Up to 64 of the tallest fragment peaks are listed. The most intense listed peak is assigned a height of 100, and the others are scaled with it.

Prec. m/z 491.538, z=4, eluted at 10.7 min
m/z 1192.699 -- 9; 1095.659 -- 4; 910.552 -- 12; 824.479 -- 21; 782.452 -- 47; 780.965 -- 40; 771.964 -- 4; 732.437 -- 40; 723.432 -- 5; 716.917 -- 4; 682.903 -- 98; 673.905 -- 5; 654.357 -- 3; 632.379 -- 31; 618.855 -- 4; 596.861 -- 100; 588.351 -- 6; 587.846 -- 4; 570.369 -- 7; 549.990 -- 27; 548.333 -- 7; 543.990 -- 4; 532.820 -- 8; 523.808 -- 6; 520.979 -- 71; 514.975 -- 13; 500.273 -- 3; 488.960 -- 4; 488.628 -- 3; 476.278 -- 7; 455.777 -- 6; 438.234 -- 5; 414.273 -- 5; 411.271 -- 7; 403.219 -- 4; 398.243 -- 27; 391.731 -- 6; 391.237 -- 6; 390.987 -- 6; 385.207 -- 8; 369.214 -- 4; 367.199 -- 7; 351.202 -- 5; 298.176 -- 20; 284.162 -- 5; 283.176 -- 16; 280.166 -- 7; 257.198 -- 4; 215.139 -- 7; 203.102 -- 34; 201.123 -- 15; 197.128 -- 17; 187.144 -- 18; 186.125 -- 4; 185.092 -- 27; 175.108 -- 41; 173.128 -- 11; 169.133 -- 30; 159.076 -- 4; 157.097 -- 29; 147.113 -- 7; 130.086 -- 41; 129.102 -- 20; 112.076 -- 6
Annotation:
129.102	y1-H2O
130.086	y1-NH3
147.113	y1
169.133	internal PV-CO
173.128	internal IS-CO
175.108	a2
185.092	b2-H2O
186.125	internal GK
187.144	internal TI-CO
197.128	internal PV
201.123	internal IS
203.102	b2
215.139	internal TI
257.198	internal KK
283.176	internal PGK
284.162	internal SPV
298.176	b3-H2O
369.214	internal PVTA
385.207	b4-H2O
391.731	y7++
398.243	y11+++
403.219	b4
411.271	internal PGKK
414.273	y4
455.777	y8++
488.628	y14+++
488.960	y14+++ isotope
500.273	b5
520.979	y15+++
548.333	y10++
549.990	y16+++
570.369	y5
588.351	y11-NH3++
596.861	y11++
632.379	y12++
673.905	y13-H2O++
682.903	y13++
723.432	y14-H2O++
732.437	y14++
771.964	y15-H2O++
780.965	y15++
782.452	y7
824.479	y16++
910.552	y8
1095.659	y10
Plausible peptides:
* TTISPVTAPGKKPDRPAVK	0.99
Elemental formula: C87H151N25O26 | Theoretical neutral mass: 1962.1262 Da | Matched intensity: 87% | Bonds covered: 13 of 18 | Protein: Polysaccharide deacetylase (Amuc_1500, B2UL49) | Organism: Akkermansia muciniphila | Precursor neutral mass: 1962.123 Da

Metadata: Origin (species): Akkermansia muciniphila ATCC BAA-835. Protease: trypsin. Instrument: Orbitrap Exploris 480, HCD.